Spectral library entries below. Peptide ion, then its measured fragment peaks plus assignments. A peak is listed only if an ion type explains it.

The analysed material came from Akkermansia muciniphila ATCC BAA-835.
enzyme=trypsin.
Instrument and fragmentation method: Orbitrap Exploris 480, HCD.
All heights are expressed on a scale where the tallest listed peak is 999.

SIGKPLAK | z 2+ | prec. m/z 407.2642
m/z 129.10 intensiteit 366 = y1-H2O
m/z 130.09 intensiteit 111 = y1-NH3
m/z 147.11 intensiteit 193 = y1
m/z 173.13 intensiteit 999 = a2
m/z 201.12 intensiteit 105 = b2
m/z 218.15 intensiteit 58 = y2
m/z 282.18 intensiteit 58 = internal PLA
m/z 307.21 intensiteit 37 = y6^2
m/z 331.23 intensiteit 18 = y3
m/z 363.75 intensiteit 58 = y7^2
m/z 396.26 intensiteit 28 = internal IGKP
m/z 410.28 intensiteit 32 = y4-H2O
m/z 428.29 intensiteit 390 = y4
m/z 613.40 intensiteit 784 = y6
Conf.: 99%

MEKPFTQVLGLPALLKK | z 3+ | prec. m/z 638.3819
m/z 101.07 intensiteit 73 = immonium Q
m/z 102.06 intensiteit 67 = immonium E
m/z 104.05 intensiteit 202 = immonium M
m/z 120.08 intensiteit 116 = immonium F
m/z 129.10 intensiteit 579 = y1-H2O
m/z 143.12 intensiteit 296 = internal LG-CO
m/z 147.11 intensiteit 59 = y1
m/z 157.13 intensiteit 74 = internal AL-CO
m/z 169.10 intensiteit 57 = internal PA
m/z 171.11 intensiteit 114 = internal LG
m/z 185.13 intensiteit 49 = internal AL
m/z 228.14 intensiteit 49 = internal QV
m/z 233.10 intensiteit 107 = a2
m/z 242.19 intensiteit 54 = internal LK
m/z 245.13 intensiteit 45 = internal PF
m/z 261.09 intensiteit 105 = b2
m/z 275.21 intensiteit 105 = y2
m/z 282.18 intensiteit 141 = internal LPA
m/z 335.24 intensiteit 260 = y6^2
m/z 388.30 intensiteit 69 = y3
m/z 395.27 intensiteit 130 = internal LPAL
m/z 422.70 intensiteit 122 = b7-H2O^2
m/z 431.71 intensiteit 237 = b7^2
m/z 472.25 intensiteit 57 = b8-H2O^2
m/z 474.23 intensiteit 87 = internal PFTQ
m/z 476.84 intensiteit 74 = y9^2
m/z 481.24 intensiteit 124 = b8^2
m/z 501.38 intensiteit 73 = y4
m/z 523.36 intensiteit 77 = internal PALLK
m/z 557.29 intensiteit 43 = b10-H2O^2
m/z 566.30 intensiteit 58 = b10^2
m/z 572.42 intensiteit 53 = y5
m/z 573.31 intensiteit 116 = internal PFTQV
m/z 669.47 intensiteit 999 = y6
m/z 686.39 intensiteit 60 = internal PFTQVL
m/z 716.35 intensiteit 59 = b6-H2O
m/z 734.36 intensiteit 72 = b6
m/z 782.56 intensiteit 105 = y7
m/z 827.03 intensiteit 75 = y15^2
m/z 839.58 intensiteit 853 = y8
m/z 862.41 intensiteit 405 = b7
m/z 952.66 intensiteit 552 = y9
m/z 961.48 intensiteit 284 = b8
m/z 1051.72 intensiteit 111 = y10
m/z 1131.58 intensiteit 174 = b10
Conf.: 99%